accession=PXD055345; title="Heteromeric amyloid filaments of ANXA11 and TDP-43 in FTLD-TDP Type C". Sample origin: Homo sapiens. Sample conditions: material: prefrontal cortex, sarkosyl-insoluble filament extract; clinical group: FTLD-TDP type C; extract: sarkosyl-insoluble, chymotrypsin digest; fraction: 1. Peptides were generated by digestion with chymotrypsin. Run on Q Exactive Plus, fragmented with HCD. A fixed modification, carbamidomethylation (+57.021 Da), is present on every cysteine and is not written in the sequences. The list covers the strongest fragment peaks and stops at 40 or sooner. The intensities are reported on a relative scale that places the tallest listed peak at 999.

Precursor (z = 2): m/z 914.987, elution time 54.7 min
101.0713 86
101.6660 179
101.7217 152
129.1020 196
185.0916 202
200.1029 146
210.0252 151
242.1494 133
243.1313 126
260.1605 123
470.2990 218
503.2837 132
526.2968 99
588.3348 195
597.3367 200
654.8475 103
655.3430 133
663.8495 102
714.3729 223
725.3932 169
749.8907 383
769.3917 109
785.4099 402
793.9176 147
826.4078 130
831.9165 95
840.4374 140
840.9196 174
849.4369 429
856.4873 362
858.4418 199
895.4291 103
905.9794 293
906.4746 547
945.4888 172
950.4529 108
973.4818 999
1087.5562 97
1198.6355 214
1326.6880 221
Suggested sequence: PSIGSGRNGFPKQTAAQL (99%)
Monoisotopic mass: 1827.9591 Da; Bond coverage: 10 of 17; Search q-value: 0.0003; Protein: Core histone macro-H2A.1 (MACROH2A1, O75367); Taxon: Homo sapiens
Peak assignments:
260.16 → y2
503.28 → y5
856.49 → y8
185.09 → b2
769.39 → b8
826.41 → b9
973.48 → b10
1198.64 → b12
1326.69 → b13
663.85 → b13²⁺
714.37 → b14²⁺
749.89 → b15²⁺
785.41 → b16²⁺
849.44 → b17²⁺
242.15 → y2-H2O
243.13 → y2-NH3
654.85 → b13-H2O²⁺
840.44 → b17-H2O²⁺
840.92 → b17-NH3²⁺
945.49 → a10
905.98 → p-H2O²⁺
906.47 → p-NH3²⁺
200.10 → internal AQ
526.30 → internal PKQTA
597.34 → internal PKQTAA
101.07 → imm(Q)
655.34 → b13-H2O²⁺ isotope